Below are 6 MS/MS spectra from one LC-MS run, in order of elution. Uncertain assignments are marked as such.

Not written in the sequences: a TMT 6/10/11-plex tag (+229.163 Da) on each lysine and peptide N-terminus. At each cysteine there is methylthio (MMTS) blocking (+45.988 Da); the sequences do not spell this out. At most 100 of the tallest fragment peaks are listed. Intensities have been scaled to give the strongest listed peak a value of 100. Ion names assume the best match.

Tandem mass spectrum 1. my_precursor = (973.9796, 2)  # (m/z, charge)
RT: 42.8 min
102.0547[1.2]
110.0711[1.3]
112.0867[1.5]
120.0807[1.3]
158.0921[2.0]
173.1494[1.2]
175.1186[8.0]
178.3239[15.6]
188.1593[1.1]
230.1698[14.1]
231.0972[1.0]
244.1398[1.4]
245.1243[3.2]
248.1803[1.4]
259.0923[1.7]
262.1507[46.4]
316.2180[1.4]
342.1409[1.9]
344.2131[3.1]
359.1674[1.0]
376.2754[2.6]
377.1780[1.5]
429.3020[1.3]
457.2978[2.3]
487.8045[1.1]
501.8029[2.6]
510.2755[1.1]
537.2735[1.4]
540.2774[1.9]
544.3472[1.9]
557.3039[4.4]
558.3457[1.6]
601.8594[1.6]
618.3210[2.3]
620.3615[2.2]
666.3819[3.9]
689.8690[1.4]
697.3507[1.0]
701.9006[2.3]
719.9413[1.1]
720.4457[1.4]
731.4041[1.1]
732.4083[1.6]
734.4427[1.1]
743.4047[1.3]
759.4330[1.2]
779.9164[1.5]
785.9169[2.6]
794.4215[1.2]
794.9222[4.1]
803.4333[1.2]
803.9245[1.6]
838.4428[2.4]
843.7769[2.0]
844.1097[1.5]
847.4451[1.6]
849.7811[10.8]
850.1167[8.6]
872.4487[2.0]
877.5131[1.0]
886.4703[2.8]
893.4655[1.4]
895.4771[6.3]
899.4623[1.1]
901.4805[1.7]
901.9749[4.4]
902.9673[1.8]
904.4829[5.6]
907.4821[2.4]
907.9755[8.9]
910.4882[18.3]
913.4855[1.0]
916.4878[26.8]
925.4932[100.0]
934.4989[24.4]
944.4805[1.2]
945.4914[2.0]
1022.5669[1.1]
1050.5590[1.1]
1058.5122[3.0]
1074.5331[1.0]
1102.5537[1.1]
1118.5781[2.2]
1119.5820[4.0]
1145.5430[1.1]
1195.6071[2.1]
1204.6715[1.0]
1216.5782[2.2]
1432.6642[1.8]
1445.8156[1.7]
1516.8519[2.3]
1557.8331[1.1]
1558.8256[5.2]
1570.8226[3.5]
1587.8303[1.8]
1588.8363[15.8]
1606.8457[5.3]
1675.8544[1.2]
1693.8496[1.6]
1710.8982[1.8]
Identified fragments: 102.0547 -> Imm-E; 112.0867 -> Imm-R-NH3; 158.0921 -> y1-NH3; 175.1186 -> y1; 230.1698 -> tag ion; 244.1398 -> y2-H2O; 245.1243 -> y2-NH3; 262.1507 -> y2; 316.2180 -> a1; 344.2131 -> b1; 359.1674 -> y3-H2O; 377.1780 -> y3; 429.3020 -> a2; 457.2978 -> b2; 618.3210 -> y6; 620.3615 -> b3; 731.4041 -> y7; 759.4330 -> b4-NH3; 794.4215 -> b13-H3PO4++; 944.4805 -> y10-H3PO4; 945.4914 -> b6-NH3; 1118.5781 -> b8-H3PO4; 1587.8303 -> b13-H3PO4
Candidate: NLYREGS[Phospho]SIGAIDSR
Match confidence: 50%
Runners-up: NLYREGSS[Phospho]IGAIDSR [50%]
The fragments leave the site open.

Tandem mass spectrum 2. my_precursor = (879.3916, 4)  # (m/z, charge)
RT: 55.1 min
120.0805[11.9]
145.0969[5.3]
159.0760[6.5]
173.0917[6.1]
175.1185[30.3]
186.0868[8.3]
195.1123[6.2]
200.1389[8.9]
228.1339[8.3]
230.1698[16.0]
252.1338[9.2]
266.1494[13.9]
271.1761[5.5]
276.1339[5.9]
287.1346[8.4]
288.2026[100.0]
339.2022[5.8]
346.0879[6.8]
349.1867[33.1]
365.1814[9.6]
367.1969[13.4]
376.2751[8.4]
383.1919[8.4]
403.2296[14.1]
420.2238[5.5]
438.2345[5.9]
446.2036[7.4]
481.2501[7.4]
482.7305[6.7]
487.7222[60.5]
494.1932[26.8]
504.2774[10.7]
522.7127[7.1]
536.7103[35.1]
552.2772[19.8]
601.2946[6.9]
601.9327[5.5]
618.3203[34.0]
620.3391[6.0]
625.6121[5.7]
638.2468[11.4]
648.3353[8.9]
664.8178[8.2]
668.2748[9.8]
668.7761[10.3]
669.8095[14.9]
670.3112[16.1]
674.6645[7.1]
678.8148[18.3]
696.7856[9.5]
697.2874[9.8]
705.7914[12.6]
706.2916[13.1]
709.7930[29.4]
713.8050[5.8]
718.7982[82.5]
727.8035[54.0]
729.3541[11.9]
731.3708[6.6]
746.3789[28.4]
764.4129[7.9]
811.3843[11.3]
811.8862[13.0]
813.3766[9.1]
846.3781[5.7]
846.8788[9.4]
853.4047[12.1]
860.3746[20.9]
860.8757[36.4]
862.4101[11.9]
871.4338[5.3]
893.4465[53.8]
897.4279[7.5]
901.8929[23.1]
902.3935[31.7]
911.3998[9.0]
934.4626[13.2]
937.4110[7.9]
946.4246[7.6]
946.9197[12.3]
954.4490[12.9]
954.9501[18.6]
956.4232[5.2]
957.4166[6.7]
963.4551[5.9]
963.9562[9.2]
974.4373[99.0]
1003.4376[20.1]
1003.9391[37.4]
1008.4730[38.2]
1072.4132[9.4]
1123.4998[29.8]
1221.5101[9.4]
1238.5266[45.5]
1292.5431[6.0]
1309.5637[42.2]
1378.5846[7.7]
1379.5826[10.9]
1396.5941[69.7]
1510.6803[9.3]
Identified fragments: 120.0805 -> Imm-F; 145.0969 -> internal-AT-CO; 159.0760 -> internal-SA; 173.0917 -> internal-AT; 175.1185 -> y1; 186.0868 -> internal-AN; 195.1123 -> internal-PP; 200.1389 -> internal-NL-CO; 228.1339 -> internal-NL; 230.1698 -> tag ion; 266.1494 -> internal-PPA; 271.1761 -> y2-NH3; 276.1339 -> internal-FQ; 287.1346 -> internal-TAN; 288.2026 -> y2; 346.0879 -> internal-DDD; 365.1814 -> y6-NH3++; 367.1969 -> internal-TPPA; 383.1919 -> internal-PPST; 403.2296 -> y3; 438.2345 -> internal-PPATA; 446.2036 -> b6++; 487.7222 -> b7-H3PO4++; 494.1932 -> b2; 504.2774 -> y4; 536.7103 -> b7++; 552.2772 -> internal-PPATAN; 601.2946 -> y5-NH3; 618.3203 -> y5; 638.2468 -> b4; 668.2748 -> b10-H2O++; 668.7761 -> b10-H2O++ isotope; 678.8148 -> b11-H3PO4++; 718.7982 -> b11-H2O++; 727.8035 -> b11++; 729.3541 -> y6-NH3; 746.3789 -> y6; 811.3843 -> b14-H3PO4++; 811.8862 -> b14-H3PO4++ isotope; 860.3746 -> b14++; 860.8757 -> b14++ isotope; 893.4465 -> y7; 897.4279 -> b16-H3PO4++; 901.8929 -> b15-H2O++; 902.3935 -> b15-H2O++ isotope; 937.4110 -> b16-H2O++; 946.4246 -> b16++; 946.9197 -> b16++ isotope; 954.4490 -> b17-H3PO4++; 954.9501 -> b17-H3PO4++ isotope; 974.4373 -> b7-H3PO4; 1003.4376 -> b17++; 1003.9391 -> b17++ isotope; 1008.4730 -> y8; 1072.4132 -> b7; 1123.4998 -> y9; 1221.5101 -> y10-NH3; 1238.5266 -> y10; 1292.5431 -> y11-NH3; 1309.5637 -> y11; 1378.5846 -> y12-H2O; 1379.5826 -> y12-H2O isotope; 1396.5941 -> y12
Candidate: CDGSPRT[Phospho]PPSTPPATANLSADDDFQNTDLR
Match confidence: 85%
Runners-up: CDGS[Phospho]PRTPPSTPPATANLSADDDFQNTDLR [10%]
The fragments leave the site open.

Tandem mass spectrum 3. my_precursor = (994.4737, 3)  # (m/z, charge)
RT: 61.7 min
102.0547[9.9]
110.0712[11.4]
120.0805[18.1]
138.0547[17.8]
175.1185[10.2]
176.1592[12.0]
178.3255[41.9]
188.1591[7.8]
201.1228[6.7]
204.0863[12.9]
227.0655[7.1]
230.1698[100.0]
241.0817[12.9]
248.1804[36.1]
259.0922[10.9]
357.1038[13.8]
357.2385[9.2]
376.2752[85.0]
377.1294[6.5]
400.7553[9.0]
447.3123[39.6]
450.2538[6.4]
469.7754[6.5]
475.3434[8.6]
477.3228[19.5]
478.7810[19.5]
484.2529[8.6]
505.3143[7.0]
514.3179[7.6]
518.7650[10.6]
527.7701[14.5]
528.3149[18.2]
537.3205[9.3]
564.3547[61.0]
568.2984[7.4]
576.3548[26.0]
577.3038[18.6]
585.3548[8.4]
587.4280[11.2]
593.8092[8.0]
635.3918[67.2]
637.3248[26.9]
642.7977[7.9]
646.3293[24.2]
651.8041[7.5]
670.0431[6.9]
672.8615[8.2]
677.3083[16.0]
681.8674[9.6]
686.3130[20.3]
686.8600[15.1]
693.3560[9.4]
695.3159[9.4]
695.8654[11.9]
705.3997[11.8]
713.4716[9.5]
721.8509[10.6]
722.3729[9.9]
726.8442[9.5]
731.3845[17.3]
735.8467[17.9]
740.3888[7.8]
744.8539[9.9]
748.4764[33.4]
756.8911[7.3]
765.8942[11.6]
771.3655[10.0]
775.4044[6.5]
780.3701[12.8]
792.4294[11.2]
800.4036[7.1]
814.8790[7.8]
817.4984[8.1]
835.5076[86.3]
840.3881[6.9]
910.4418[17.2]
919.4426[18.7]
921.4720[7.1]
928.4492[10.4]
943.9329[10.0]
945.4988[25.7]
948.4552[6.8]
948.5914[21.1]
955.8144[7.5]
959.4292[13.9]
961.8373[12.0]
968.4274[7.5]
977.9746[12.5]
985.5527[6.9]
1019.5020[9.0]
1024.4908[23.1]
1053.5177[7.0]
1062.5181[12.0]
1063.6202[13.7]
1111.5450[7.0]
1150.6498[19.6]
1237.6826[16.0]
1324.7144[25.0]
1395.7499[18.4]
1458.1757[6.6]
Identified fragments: 230.1698 -> tag ion; 357.2385 -> b3-H3PO4++; 376.2752 -> y1; 377.1294 -> internal-SSSD; 400.7553 -> b4-H3PO4++; 477.3228 -> y2; 484.2529 -> b5-H3PO4++; 527.7701 -> b6-H3PO4++; 564.3547 -> y3; 577.3038 -> b7-H3PO4++; 587.4280 -> b1; 635.3918 -> y4; 651.8041 -> b8-H3PO4++; 695.3159 -> b9-H3PO4++; 713.4716 -> b3-H3PO4; 744.8539 -> b10-H3PO4++; 748.4764 -> y5; 780.3701 -> b11-H3PO4++; 817.4984 -> y6-H2O; 835.5076 -> y6; 948.5914 -> y7; 968.4274 -> b15-H3PO4++; 1063.6202 -> y8; 1150.6498 -> y9; 1237.6826 -> y10; 1324.7144 -> y11; 1395.7499 -> y12
Candidate: KGS[Phospho]SS[Phospho]SVCSVASSSDISLASTK
Match confidence: 80%
Runners-up: KGS[Phospho]SSS[Phospho]VCSVASSSDISLASTK [10%]; KGS[Phospho]S[Phospho]SSVCSVASSSDISLASTK [5%]
The fragments leave the site open.

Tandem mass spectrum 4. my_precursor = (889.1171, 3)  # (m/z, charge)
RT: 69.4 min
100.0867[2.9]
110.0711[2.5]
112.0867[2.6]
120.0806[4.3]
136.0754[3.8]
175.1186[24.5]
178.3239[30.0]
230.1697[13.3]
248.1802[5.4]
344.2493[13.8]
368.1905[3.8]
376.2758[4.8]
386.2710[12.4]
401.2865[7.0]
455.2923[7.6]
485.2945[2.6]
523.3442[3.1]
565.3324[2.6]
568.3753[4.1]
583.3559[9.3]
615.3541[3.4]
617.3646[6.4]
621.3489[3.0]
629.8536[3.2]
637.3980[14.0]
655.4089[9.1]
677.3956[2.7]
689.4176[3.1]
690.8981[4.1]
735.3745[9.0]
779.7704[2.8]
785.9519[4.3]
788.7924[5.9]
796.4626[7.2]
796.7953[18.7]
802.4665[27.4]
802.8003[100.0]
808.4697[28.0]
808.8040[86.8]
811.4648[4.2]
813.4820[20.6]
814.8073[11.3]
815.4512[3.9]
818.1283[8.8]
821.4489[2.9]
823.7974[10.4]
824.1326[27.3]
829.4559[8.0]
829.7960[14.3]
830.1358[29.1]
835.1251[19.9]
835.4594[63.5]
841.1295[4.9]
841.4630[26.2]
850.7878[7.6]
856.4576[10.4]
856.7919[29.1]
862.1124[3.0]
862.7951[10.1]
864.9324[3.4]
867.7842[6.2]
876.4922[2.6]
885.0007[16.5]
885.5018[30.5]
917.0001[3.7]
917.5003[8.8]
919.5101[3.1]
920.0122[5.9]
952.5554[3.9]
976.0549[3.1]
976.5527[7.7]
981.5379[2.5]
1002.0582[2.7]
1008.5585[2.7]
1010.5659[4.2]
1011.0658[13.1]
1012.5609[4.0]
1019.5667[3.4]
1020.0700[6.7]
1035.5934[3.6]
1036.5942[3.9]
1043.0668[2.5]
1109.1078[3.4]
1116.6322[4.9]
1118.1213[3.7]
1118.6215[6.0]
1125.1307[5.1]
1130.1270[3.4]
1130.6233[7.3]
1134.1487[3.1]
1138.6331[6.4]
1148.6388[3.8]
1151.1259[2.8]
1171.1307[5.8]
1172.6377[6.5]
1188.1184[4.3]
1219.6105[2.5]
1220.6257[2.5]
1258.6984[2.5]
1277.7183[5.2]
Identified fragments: 112.0867 -> Imm-R-NH3; 136.0754 -> Imm-Y; 175.1186 -> y1; 230.1697 -> tag ion; 368.1905 -> b4-H3PO4++; 386.2710 -> b1; 401.2865 -> y3; 455.2923 -> b2-H3PO4; 485.2945 -> y8++; 568.3753 -> b3-H3PO4; 583.3559 -> y10-CH4SO++; 615.3541 -> y10++; 617.3646 -> y5; 735.3745 -> b4-H3PO4; 796.4626 -> y7-NH3; 813.4820 -> y7; 856.4576 -> p-H3PO4+++; 856.7919 -> p-H3PO4+++ isotope; 867.7842 -> p-CH4SO+++; 885.0007 -> y15-CH4SO++; 885.5018 -> y15-CH4SO++ isotope; 917.0001 -> y15++; 952.5554 -> y8-NH3
Candidate: RS[Phospho]LS[Phospho]PTYIELM[Oxidation]RPVSELIR
Match confidence: 70%
Runners-up: RS[Phospho]LSPTY[Phospho]IELM[Oxidation]RPVSELIR [10%]; none of these [20%]
The fragments leave the site open.

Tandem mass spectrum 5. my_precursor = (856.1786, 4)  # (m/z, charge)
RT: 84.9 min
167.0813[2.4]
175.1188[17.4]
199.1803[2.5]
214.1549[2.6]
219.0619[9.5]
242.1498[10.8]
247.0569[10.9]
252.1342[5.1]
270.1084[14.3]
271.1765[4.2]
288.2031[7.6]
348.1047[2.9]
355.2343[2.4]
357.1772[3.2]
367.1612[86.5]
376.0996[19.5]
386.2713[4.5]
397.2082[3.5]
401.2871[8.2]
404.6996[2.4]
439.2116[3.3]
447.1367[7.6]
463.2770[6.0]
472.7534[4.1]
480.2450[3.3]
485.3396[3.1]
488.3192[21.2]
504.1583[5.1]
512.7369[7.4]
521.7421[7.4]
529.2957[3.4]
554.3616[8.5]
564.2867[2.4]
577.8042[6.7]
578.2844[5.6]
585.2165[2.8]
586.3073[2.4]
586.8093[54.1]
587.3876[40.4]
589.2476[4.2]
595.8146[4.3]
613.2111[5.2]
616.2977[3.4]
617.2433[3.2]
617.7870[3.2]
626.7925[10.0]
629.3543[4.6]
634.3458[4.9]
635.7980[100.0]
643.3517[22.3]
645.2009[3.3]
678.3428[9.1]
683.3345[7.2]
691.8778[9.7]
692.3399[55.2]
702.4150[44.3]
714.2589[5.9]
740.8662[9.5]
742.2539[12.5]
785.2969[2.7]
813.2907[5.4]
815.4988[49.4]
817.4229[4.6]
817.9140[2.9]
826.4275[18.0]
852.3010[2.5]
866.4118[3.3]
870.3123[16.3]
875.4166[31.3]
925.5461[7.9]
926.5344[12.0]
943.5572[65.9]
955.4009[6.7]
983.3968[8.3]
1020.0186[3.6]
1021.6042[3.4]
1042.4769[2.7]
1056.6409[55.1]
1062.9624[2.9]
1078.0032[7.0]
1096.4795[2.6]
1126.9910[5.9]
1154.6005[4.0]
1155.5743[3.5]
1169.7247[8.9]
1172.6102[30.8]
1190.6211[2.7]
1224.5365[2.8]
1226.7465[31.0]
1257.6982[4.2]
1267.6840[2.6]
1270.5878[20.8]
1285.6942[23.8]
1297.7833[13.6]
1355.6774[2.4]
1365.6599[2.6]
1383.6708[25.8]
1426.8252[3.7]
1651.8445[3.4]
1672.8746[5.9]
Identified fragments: 175.1188 -> y1; 214.1549 -> internal-LQ-CO; 219.0619 -> internal-PC-CO; 242.1498 -> internal-LQ; 247.0569 -> internal-PC; 252.1342 -> internal-PPG; 270.1084 -> internal-PGD; 271.1765 -> y2-NH3; 288.2031 -> y2; 355.2343 -> internal-LLQ; 357.1772 -> internal-QLD; 367.1612 -> internal-PPGD; 376.0996 -> internal-PCE; 386.2713 -> b1; 401.2871 -> y3; 404.6996 -> b5-H2O++; 447.1367 -> internal-PCEA; 463.2770 -> y8-H2O++; 472.7534 -> b7-H3PO4++; 485.3396 -> b2; 488.3192 -> y4; 504.1583 -> internal-PCEAG; 512.7369 -> b7-H2O++; 521.7421 -> b7++; 529.2957 -> b8-H3PO4++; 554.3616 -> b3-H3PO4; 578.2844 -> b8++; 586.8093 -> b9-H3PO4++; 587.3876 -> y5; 613.2111 -> internal-PPGDPC; 617.2433 -> internal-PCEAGL; 626.7925 -> b9-H2O++; 635.7980 -> b9++; 643.3517 -> b10-H3PO4++; 645.2009 -> internal-PGDPCE; 683.3345 -> b10-H2O++; 691.8778 -> b11-H3PO4++; 692.3399 -> b10++; 702.4150 -> y6; 740.8662 -> b11++; 815.4988 -> y7; 826.4275 -> b14-H3PO4++; 866.4118 -> b14-H2O++; 875.4166 -> b14++; 925.5461 -> y8-H2O; 926.5344 -> y8-NH3; 943.5572 -> y8; 1020.0186 -> y19++; 1042.4769 -> b7; 1056.6409 -> y9; 1062.9624 -> b17++; 1078.0032 -> b19-H3PO4++; 1126.9910 -> b19++; 1169.7247 -> y10; 1172.6102 -> b9-H3PO4; 1190.6211 -> y22++; 1226.7465 -> y11; 1270.5878 -> b9; 1285.6942 -> b10-H3PO4; 1297.7833 -> y12; 1355.6774 -> a10; 1365.6599 -> b10-H2O; 1383.6708 -> b10; 1426.8252 -> y13; 1651.8445 -> b14-H3PO4; 1672.8746 -> y15
Candidate: RVS[Phospho]SSSELDLPPGDPCEAGLLQLDVSLLR
Match confidence: 30%
Runners-up: RVSSS[Phospho]SELDLPPGDPCEAGLLQLDVSLLR [30%]; RVSS[Phospho]SSELDLPPGDPCEAGLLQLDVSLLR [25%]; RVSSSS[Phospho]ELDLPPGDPCEAGLLQLDVSLLR [15%]
The fragments leave the site open.

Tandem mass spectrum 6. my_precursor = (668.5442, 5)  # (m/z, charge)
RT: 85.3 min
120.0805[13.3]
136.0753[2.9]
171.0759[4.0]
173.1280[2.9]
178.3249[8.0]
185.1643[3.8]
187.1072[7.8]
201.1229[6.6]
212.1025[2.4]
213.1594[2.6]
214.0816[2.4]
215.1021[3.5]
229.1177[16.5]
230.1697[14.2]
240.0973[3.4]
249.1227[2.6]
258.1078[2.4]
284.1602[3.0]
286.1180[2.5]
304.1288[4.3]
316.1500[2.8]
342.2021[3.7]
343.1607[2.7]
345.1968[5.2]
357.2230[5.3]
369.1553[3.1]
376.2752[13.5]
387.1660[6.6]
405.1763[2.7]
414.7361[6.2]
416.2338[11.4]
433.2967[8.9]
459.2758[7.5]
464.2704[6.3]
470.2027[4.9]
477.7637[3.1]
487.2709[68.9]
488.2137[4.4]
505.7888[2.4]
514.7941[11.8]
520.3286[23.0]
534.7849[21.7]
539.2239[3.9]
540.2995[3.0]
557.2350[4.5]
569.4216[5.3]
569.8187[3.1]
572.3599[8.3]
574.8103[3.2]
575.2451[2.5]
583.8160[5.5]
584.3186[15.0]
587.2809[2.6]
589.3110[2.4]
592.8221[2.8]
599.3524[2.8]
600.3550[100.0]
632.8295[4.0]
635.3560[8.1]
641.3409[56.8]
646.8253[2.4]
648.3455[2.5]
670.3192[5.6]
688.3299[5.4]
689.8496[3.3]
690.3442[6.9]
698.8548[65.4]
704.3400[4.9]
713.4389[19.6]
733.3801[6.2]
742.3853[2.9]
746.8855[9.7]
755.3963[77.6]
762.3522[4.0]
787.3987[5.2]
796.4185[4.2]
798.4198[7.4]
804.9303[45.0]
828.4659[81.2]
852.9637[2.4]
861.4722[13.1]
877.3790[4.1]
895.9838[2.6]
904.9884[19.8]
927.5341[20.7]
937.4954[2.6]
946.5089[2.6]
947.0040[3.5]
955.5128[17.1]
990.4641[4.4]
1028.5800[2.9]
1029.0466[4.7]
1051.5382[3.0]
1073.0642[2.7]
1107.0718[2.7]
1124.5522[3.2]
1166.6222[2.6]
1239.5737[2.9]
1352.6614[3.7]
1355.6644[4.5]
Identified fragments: 120.0805 -> Imm-F; 136.0753 -> Imm-Y; 173.1280 -> internal-VT-CO; 185.1643 -> internal-LV-CO; 187.1072 -> internal-DV-CO; 201.1229 -> internal-VT; 213.1594 -> internal-LV; 215.1021 -> internal-DV; 229.1177 -> internal-ID; 230.1697 -> tag ion; 249.1227 -> internal-FT; 316.1500 -> internal-DVT; 342.2021 -> internal-IID; 343.1607 -> internal-LDN; 345.1968 -> b1; 376.2752 -> y1; 416.2338 -> b2; 433.2967 -> y2; 459.2758 -> a3; 477.7637 -> y6++; 487.2709 -> b3; 520.3286 -> y3; 534.7849 -> y7++; 572.3599 -> a4; 584.3186 -> y8++; 600.3550 -> b4; 632.8295 -> y9-NH3++; 635.3560 -> y4; 641.3409 -> y9++; 689.8496 -> y10-H2O++; 690.3442 -> y10-NH3++; 698.8548 -> y10++; 713.4389 -> b5; 746.8855 -> y11-NH3++; 755.3963 -> y11++; 796.4185 -> y12-NH3++; 798.4198 -> y5; 804.9303 -> y12++; 828.4659 -> b6; 852.9637 -> y13-NH3++; 861.4722 -> y13++; 895.9838 -> y14-H2O++; 904.9884 -> y14++; 927.5341 -> b7; 937.4954 -> y6-NH3; 946.5089 -> y15-H2O++; 947.0040 -> y15-NH3++; 955.5128 -> y15++; 1028.5800 -> b8; 1029.0466 -> y16++; 1051.5382 -> y7-NH3; 1107.0718 -> y18-H3PO4++
Candidate: DAAIIDVTS[Phospho]SFTSLVLDNVNRYDSGK
Match confidence: 50%
Runners-up: DAAIIDVTSS[Phospho]FTSLVLDNVNRYDSGK [45%]
The fragments leave the site open.

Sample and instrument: The biological source of the sample is Mus musculus. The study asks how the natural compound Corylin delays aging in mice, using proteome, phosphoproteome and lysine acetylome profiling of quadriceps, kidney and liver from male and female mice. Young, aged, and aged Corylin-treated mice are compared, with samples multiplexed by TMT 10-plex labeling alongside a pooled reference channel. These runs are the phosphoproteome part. Recorded for this sample: strain: C57BL/6J; material: quadriceps muscle; extract: TiO2 phosphopeptide enrichment (acetyl-lysine flow-through); sex: female; mixed groups: young, aged, aged + Corylin, pooled reference. The protein sample was treated with trypsin for digestion. The experiment used Orbitrap Fusion Lumos as its mass spectrometer.